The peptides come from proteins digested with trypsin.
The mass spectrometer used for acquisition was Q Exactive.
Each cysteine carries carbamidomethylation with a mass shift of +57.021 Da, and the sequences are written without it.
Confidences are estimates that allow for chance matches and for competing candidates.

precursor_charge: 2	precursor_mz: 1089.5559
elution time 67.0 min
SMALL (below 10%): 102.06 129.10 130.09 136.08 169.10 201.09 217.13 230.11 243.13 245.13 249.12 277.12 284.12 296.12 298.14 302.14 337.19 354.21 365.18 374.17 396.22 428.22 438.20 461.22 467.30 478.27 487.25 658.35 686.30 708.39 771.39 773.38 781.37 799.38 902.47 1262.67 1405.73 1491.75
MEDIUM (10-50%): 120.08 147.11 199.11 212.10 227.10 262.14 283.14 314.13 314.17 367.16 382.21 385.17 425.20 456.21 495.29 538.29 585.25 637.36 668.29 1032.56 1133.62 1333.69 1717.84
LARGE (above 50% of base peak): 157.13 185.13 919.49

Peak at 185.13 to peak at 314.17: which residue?
A gap of 129.04 fits glutamate (E), residue mass 129.04.

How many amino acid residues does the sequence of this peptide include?
The peptide has 20 residues.

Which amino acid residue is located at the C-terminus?
That is lysine (K).

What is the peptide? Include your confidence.
AIEFPESAAETLPNAVLYDK
How sure: secure, 99%

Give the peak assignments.
imm(E) at 102.06, imm(F) at 120.08, y(1)-H2O at 129.10, y(1)-NH3 at 130.09, imm(Y) at 136.08, y(1) at 147.11, a(2) at 157.13, b(2) at 185.13, int PE-CO at 199.11, int AE at 201.09, int PN at 212.10, int FP-CO at 217.13, int PE at 227.10, int SAA at 230.11, int IE at 243.13, int FP at 245.13, int EF-CO at 249.12, y(2) at 262.14, int EF at 277.12, int PNA at 283.14, int AET-H2O at 284.12, int PES-H2O at 296.12, int AET at 302.14, int PES at 314.13, b(3) at 314.17, int EFP at 374.17, int PNAV at 382.21, int PESA at 385.17, int LPNA at 396.22, y(3) at 425.20, int PESAA at 456.21, int PNAVL at 495.29, y(4) at 538.29, int PESAAE at 585.25, y(5) at 637.36, y(12)-H2O++ at 658.35, y(6) at 708.39, y(8)-NH3 at 902.47, y(8) at 919.49, y(9) at 1032.56, y(10) at 1133.62, y(11) at 1262.67, y(12) at 1333.69

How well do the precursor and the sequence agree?
Expected m/z 1089.5519; deviation +3.7 ppm.